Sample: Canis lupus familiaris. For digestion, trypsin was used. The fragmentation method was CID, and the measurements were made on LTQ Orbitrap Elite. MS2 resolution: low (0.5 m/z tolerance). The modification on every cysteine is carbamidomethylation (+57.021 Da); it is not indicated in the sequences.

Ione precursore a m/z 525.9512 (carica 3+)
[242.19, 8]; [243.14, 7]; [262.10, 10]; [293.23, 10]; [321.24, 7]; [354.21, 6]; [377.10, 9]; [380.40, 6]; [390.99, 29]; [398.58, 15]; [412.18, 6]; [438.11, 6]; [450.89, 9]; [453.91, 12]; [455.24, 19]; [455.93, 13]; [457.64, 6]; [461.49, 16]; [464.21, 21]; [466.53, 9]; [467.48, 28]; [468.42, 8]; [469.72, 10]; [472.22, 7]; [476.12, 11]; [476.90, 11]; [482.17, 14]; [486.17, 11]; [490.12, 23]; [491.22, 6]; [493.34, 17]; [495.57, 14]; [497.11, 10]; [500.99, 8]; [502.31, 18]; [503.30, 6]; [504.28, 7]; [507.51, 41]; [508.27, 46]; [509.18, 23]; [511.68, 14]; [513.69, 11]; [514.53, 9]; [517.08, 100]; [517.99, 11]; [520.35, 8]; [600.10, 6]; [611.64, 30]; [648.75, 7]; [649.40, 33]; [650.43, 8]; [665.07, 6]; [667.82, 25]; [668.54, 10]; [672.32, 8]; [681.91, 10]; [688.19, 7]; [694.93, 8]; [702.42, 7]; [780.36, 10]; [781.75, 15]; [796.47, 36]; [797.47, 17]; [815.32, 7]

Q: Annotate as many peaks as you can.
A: [(262.10, "y2"), (520.35, "y4"), (649.40, "y5"), (796.47, "y6"), (611.64, "y10^2+"), (242.19, "b2"), (390.99, "b7^2+"), (502.31, "y4-H2O"), (455.24, "y7^2+ or b8-H2O^2+"), (650.43, "y5 13C"), (797.47, "y6 13C")]

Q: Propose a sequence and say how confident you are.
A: LKIPTNIFEEESR
Estimated confidence: 99%
Alternative assignments: none

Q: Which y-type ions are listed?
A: y2, y4, y5, y6 and y10.